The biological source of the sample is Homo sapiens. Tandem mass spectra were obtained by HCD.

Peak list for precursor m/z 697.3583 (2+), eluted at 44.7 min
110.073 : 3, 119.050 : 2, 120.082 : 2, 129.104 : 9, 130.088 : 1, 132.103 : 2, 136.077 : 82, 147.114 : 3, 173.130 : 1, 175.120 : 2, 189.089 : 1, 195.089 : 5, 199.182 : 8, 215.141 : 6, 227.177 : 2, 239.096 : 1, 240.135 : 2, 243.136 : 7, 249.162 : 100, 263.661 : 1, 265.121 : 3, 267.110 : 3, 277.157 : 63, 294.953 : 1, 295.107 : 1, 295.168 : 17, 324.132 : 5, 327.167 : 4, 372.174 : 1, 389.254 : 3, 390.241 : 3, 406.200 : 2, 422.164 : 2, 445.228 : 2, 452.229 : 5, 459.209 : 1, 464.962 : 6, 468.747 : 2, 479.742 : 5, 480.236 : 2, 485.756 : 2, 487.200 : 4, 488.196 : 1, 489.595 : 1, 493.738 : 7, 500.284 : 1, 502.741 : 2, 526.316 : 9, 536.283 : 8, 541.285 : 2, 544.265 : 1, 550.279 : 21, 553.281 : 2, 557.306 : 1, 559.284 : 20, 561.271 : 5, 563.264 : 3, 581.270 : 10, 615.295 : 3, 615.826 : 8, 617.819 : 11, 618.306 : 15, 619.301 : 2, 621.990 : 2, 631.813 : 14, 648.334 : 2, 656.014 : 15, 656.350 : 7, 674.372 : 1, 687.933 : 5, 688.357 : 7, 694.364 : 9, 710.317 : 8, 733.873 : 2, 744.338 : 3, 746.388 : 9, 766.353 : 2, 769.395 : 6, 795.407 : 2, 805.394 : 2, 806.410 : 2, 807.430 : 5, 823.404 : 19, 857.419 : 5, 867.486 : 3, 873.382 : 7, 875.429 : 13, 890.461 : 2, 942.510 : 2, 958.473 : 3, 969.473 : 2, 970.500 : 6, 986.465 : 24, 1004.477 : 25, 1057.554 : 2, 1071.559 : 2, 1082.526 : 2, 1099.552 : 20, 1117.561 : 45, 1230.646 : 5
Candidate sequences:
1) YLLEEKGHEYI (0.99)
Chemical formula: C65H96N14O20
Calculated mass: 1392.6925 Da
Share of listed intensity explained: 70%
Bond coverage: 9 of 10
Protein match: Baculoviral IAP repeat-containing protein 8 (BIRC8, Q96P09)
Protein positions: 68-78
Measured neutral mass: 1392.702 Da
Fragment assignments: 249.162 a2; 136.077 imm Y; 277.157 b2; 1117.561 y9; 1004.477 y8; 986.465 y8-H2O; 550.279 b9^2+; 559.284 y9^2+; 1099.552 b9; 295.168 y2; 631.813 b10^2+; 875.429 y7; 746.388 y6; 615.826 y10^2+; 199.182 int(LL-CO); 243.136 int(LE); 493.738 y8-H2O^2+; 688.357 precursor-H2O^2+; 215.141 int(LE-CO); 970.500 b8; 195.089 int(GH); 324.132 int(GHE); 857.419 y7-H2O; 452.229 int(EKGH); 561.271 y4; 1230.646 y10; 487.200 int(GHEY); 390.241 b3; 267.110 int(HE); 110.073 imm H; 1082.526 b9-NH3; 132.103 y1; 1071.559 a9; 485.756 b8^2+; 502.741 y8^2+; 942.510 a8; 406.200 y3-H2O; 227.177 int(LL); 648.334 b5